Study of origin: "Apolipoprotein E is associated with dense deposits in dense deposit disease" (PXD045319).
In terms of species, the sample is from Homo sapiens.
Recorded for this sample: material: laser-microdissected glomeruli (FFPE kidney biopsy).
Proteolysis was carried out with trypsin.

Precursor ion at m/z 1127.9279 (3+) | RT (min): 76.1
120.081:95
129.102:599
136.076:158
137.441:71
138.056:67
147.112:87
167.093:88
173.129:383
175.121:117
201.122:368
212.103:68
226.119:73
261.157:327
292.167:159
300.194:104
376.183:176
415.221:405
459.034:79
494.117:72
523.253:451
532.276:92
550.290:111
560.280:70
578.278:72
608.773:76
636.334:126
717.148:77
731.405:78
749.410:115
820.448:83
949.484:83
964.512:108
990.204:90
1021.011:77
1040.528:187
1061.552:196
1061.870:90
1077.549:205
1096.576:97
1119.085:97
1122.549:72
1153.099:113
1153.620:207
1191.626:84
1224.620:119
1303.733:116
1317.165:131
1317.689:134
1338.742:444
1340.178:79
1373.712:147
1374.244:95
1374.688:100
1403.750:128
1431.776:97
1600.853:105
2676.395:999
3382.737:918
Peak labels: 147.11 -> y(1), 261.16 -> y(2), 376.18 -> y(3), 523.25 -> y(4), 636.33 -> y(5), 749.41 -> y(6), 820.45 -> y(7), 949.48 -> y(8), 1077.55 -> y(9), 1303.73 -> y(11), 1431.78 -> y(12), 1119.09 -> y(18) 2+, 2676.40 -> y(22), 201.12 -> b(2), 300.19 -> b(3), 415.22 -> b(4), 578.28 -> b(5), 1096.58 -> b(18) 2+, 1153.10 -> b(19) 2+, 1317.17 -> b(22) 2+, 1373.71 -> b(23) 2+, 129.10 -> y(1)-H2O, 731.41 -> y(6)-H2O, 1224.62 -> y(20)-NH3 2+, 560.28 -> b(5)-H2O, 173.13 -> a(2), 212.10 -> PN internal, 292.17 -> YK internal, 120.08 -> imm F, 136.08 -> imm Y
Possible sequences:
* SIVDYKPNLDLLEQQH[Carbamidomethyl]QLIQEALIFDNK (60%)
* SIVDYKPNLDLLE[Carbamidomethyl]QQHQLIQEALIFDNK (10%)
* anything else (30%)
Same sequence; the site is what is uncertain.
Precursor neutral mass: 3380.762 Da